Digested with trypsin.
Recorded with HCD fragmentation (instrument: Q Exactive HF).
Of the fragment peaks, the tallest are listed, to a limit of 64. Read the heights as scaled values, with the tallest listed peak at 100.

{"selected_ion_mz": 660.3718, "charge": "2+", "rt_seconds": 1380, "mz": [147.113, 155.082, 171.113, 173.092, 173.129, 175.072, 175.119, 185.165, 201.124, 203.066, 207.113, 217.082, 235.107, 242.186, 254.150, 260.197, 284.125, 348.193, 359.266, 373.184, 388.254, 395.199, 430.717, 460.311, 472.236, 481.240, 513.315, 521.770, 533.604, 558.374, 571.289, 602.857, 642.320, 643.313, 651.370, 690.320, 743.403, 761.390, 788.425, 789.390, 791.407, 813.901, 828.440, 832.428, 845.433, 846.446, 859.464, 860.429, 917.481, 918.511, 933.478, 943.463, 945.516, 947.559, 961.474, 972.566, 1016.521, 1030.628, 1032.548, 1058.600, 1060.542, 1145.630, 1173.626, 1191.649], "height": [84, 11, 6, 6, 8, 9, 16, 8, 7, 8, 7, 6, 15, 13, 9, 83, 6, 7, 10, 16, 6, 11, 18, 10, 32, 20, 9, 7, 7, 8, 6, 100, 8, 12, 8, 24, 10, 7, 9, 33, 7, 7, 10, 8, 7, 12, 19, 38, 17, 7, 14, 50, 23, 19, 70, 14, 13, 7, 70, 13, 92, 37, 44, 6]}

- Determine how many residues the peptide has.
  Its length is 12 residues.

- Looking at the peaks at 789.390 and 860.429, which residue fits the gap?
  A residue mass of 71.037, that of alanine (A), matches the observed gap of 71.039.

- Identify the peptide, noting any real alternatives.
  DTRPGYVATVLK (prob. 0.99)

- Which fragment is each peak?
  147.11 -> y1, 155.08 -> int(PG), 171.11 -> int(VA), 173.09 -> int(AT), 173.13 -> int(TV-CO), 201.12 -> int(TV), 217.08 -> b2, 242.19 -> y2-H2O, 260.20 -> y2, 359.27 -> y3, 373.18 -> b3, 395.20 -> b7++, 430.72 -> b8++, 460.31 -> y4, 472.24 -> b9-H2O++, 481.24 -> b9++, 521.77 -> b10-H2O++, 602.86 -> y11++, 651.37 -> parent-H2O++, 690.32 -> b6, 761.39 -> a7, 789.39 -> b7, 832.43 -> a8, 860.43 -> b8, 933.48 -> a9, 943.46 -> b9-H2O, 947.56 -> y9, 961.47 -> b9, 1032.55 -> a10, 1060.54 -> b10, 1145.63 -> a11, 1173.63 -> b11

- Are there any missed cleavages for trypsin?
  Count: 0.

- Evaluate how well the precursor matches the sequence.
  Calc. m/z 660.3695, error +3.4 ppm.